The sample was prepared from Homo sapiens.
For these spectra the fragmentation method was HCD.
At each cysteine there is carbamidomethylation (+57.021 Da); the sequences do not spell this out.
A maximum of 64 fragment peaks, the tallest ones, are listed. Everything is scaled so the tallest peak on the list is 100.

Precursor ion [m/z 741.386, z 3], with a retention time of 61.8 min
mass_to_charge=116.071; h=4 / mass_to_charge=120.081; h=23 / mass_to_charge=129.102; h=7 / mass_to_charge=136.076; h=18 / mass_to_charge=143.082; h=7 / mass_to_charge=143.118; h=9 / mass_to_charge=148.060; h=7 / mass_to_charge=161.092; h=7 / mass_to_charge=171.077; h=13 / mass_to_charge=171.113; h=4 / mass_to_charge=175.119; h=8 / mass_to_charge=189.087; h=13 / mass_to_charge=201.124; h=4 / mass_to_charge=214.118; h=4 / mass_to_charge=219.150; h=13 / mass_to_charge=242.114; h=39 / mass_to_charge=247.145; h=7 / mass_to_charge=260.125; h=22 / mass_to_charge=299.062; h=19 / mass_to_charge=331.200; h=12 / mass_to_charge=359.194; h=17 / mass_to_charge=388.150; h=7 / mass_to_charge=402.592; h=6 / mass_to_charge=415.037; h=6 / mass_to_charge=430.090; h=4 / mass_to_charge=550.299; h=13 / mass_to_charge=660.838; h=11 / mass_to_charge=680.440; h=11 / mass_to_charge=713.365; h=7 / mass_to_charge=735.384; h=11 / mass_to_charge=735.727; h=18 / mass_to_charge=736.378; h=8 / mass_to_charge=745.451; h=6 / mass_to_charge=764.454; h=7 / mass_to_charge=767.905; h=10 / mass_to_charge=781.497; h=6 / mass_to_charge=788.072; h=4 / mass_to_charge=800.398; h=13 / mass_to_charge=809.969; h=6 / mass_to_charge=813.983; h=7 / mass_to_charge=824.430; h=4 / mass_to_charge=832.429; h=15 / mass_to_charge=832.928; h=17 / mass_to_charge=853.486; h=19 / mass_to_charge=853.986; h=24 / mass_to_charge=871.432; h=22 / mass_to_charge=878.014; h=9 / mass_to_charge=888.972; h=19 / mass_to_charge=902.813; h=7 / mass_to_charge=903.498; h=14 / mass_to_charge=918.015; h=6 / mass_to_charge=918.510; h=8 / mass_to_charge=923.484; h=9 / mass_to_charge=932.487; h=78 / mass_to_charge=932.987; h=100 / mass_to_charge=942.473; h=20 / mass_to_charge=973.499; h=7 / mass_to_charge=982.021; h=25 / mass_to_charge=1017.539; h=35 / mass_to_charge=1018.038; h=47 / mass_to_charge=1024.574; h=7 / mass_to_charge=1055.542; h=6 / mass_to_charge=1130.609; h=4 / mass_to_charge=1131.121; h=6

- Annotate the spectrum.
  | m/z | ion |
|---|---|
| 175.119 | y1 |
| 550.299 | y4 |
| 713.365 | y5 |
| 800.398 | y6 |
| 871.432 | y7 |
| 942.473 | y8 |
| 660.838 | y11²⁺ |
| 767.905 | y13²⁺ |
| 832.429 | y14²⁺ |
| 888.972 | y15²⁺ |
| 932.487 | y16²⁺ |
| 982.021 | y17²⁺ |
| 1017.539 | y18²⁺ |
| 189.087 | b2 |
| 260.125 | b3 |
| 359.194 | b4 |
| 923.484 | y16-H2O²⁺ |
| 973.499 | y17-NH3²⁺ |
| 171.077 | b2-H2O |
| 242.114 | b3-H2O |
| 161.092 | a2 |
| 331.200 | a4 |
| 735.384 | prec-H2O³⁺ |
| 143.082 | internal-AA |
| 143.118 | internal-AV-CO |
| 171.113 | internal-AV |
| 201.124 | internal-SL |
| 120.081 | imm. F |
| 136.076 | imm. Y |
| 832.928 | y14²⁺ 13C |
| 932.987 | y16²⁺ 13C |
| 1018.038 | y18²⁺ 13C |

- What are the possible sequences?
  #1 STAVSLETLHQLAASYFIDR	99%

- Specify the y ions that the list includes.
  y1, y4, y5, y6, y7, y8, y11, y13, y14, y15, y16, y17 and y18.